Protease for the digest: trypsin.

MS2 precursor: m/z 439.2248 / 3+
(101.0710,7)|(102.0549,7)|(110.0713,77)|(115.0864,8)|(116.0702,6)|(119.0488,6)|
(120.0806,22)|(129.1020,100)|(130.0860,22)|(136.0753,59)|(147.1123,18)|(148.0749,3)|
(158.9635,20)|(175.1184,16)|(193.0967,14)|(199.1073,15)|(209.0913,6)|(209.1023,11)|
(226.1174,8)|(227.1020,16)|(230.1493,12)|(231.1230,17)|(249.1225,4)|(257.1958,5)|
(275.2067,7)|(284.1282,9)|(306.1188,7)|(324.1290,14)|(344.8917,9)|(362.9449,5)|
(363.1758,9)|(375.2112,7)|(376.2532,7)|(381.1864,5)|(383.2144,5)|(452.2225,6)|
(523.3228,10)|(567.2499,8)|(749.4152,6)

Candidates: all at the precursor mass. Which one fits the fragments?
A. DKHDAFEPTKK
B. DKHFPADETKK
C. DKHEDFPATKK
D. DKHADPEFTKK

D. Series b and y, matched ions: 8 for A, 4 for B, 4 for C and 10 for D.

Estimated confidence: 99%
Ions assigned: 147.1123 y1, 275.2067 y2, 376.2532 y3, 523.3228 y4, 749.4152 y6, 375.2112 y6^2, 381.1864 b3, 452.2225 b4, 567.2499 b5, 284.1282 b5^2, 129.1020 y1-H2O, 130.0860 y1-NH3, 257.1958 y2-H2O, 226.1174 b2-H2O, 227.1020 b2-NH3, 363.1758 b3-H2O, 209.1023 int(HA), 230.1493 int(TK), 249.1225 int(FT), 324.1290 int(HAD), 102.0549 E immonium, 110.0713 H immonium, 120.0806 F immonium